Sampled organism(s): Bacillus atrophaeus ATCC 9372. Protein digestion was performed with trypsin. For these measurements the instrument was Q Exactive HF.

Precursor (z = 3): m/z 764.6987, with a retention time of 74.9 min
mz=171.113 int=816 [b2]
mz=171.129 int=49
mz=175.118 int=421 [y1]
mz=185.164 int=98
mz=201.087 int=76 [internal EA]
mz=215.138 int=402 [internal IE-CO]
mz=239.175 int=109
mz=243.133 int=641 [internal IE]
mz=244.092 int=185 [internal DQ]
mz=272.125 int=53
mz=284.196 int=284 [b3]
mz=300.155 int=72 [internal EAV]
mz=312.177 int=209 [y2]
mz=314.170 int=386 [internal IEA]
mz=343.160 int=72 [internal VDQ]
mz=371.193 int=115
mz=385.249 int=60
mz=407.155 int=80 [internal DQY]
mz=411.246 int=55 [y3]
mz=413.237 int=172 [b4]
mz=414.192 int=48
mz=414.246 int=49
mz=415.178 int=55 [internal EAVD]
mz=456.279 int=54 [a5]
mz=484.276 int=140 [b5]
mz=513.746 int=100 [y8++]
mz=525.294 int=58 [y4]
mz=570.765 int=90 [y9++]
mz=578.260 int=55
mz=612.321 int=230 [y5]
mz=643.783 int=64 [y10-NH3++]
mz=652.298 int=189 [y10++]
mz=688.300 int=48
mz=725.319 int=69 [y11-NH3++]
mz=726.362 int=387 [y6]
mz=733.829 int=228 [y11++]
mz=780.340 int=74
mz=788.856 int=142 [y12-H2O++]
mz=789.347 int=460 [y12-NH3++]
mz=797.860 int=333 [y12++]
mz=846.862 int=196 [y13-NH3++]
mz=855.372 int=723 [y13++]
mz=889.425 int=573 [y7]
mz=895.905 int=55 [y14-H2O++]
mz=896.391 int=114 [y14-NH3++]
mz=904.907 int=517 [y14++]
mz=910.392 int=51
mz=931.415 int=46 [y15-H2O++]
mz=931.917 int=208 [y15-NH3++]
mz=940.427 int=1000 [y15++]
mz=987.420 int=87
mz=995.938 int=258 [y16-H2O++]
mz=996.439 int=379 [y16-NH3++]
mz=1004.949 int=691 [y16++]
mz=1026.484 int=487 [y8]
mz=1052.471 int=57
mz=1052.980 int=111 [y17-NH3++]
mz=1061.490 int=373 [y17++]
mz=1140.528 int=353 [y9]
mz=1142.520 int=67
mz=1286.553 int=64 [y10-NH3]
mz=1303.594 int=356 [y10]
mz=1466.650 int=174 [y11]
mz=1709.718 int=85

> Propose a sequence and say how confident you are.
AVIEAVDQYYNHYNSNVHR
Estimated confidence: 99%
Alternative assignments: none close

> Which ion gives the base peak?
The annotation at m/z 940.427 is y15++, which stands for the last 15 residues (AVDQYYNHYNSNVHR), charge 2+.

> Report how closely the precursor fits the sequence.
Calc. m/z 764.6979, error +1.0 ppm.

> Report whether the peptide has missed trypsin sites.
Zero missed sites.